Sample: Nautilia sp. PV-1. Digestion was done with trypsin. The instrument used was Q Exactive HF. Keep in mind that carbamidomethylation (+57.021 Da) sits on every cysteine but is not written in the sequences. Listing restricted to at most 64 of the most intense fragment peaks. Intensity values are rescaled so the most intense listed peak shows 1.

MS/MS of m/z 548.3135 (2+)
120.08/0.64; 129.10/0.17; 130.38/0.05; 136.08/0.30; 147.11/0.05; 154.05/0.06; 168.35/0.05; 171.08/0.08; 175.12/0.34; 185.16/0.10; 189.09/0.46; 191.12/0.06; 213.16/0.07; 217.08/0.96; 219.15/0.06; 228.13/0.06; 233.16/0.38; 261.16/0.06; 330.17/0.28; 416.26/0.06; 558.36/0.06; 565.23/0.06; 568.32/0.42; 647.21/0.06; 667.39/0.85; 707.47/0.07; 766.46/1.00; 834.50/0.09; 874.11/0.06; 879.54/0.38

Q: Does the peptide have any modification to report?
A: No modifications to list.

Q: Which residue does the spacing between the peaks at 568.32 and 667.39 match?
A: Peak-to-peak difference 99.07; matches valine (V), residue mass 99.07.

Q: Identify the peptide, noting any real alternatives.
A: SEIVVFFVR 99%

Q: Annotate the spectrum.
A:
ion	m/z
imm. F	120.08
y1	175.12
int. IV-CO	185.16
a2	189.09
int. IV	213.16
b2	217.08
b3	330.17
y4	568.32
y5	667.39
y6	766.46
y7	879.54

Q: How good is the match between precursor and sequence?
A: Taking 548.3135 as the calculated m/z, the error equals 0.0 ppm.

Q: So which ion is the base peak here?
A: m/z 766.46 is assigned as y6, that is, the last 6 residues (VVFFVR), charge 1+.